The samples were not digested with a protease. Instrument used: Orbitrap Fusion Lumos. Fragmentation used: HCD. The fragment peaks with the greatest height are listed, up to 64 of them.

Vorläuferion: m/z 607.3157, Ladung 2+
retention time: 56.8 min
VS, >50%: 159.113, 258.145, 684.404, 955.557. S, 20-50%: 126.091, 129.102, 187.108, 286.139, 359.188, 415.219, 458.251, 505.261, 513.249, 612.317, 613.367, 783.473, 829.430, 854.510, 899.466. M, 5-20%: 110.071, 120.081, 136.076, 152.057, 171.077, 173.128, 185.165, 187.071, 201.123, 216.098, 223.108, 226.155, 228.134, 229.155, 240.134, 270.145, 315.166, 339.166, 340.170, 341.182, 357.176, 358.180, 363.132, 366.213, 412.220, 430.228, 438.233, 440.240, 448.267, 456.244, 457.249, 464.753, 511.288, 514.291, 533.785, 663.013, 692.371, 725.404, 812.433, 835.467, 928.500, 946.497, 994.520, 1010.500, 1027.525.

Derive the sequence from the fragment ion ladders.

The precursor at m/z 607.3157, charge 2+, has a neutral mass of 1212.617 Da.

y-ion series, C-terminus onward, starting at 19.018 (water plus a proton):
y2 229.155: +210.137 = a gap, perhaps L/I + P
y3 366.213: +137.058 = H
y4 513.249: +147.036 = M(+15.99)
y5 612.317: +99.068 = V
y6 725.404: +113.087 = L/I
y7 812.433: +87.029 = S
y8 899.466: +87.033 = S
y9 1027.525: +128.059 = Q
From the final y ion to the full peptide (MH+): 186.10 = a gap, perhaps W, or S + V

b series, N-terminal end first, starting from the mass of a proton (1.007):
b2 187.108: +186.101 = a gap, perhaps S + V
b3 315.166: +128.058 = Q

The steps fix {186.101}QSSLVM(ox)H{210.137}, where a mass stands for residues that they leave open. Read L as L or I.

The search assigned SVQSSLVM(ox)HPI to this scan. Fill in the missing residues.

Gap 186.101 -> SV (186.100)
Gap 210.137 -> PI (210.137)
Whole peptide: calculated 1212.617 Da, measured 1212.617.

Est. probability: 99%
Explained peaks: H immonium at 110.071, a2 at 159.113, b2 at 187.108, y2 at 229.155, b3 at 315.166, y3 at 366.213, y9-H2O 2+ at 505.261, y4 at 513.249, y5 at 612.317, y6 at 725.404, y7 at 812.433, y8-CH4SO at 835.467, y8 at 899.466, y9-NH3 at 1010.500, y9 at 1027.525